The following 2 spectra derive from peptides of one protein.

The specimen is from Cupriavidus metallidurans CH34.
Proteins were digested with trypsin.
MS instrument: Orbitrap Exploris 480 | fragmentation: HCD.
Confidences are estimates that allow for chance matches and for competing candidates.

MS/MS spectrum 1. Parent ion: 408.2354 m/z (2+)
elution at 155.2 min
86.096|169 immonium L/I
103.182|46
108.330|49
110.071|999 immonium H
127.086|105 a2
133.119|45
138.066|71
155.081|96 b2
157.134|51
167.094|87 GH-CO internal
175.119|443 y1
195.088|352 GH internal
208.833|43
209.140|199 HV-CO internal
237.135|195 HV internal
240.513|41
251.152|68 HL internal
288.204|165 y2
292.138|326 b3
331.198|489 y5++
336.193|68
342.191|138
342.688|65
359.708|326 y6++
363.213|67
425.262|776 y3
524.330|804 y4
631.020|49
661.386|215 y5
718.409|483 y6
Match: PGHVHLR
Posterior probability: 99%

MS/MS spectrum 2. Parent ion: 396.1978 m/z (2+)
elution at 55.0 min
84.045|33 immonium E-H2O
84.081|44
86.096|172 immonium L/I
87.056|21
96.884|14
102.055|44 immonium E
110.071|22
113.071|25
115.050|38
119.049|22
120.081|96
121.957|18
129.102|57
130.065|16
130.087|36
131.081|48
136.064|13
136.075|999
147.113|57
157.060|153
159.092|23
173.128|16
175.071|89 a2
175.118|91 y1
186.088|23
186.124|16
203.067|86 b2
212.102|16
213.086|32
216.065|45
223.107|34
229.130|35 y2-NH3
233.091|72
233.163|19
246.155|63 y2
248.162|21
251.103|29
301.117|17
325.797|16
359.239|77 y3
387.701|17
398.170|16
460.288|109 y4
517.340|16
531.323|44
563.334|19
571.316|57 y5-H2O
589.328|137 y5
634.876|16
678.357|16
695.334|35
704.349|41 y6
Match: SDETLAR
Posterior probability: 99%

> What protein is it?
Dihydroxy-acid dehydratase (ilvD, Q1LEH9).

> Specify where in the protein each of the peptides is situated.
PGHVHLR (48-54), SDETLAR (564-570).

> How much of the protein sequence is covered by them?
14 of 620 amino acid residues (2%).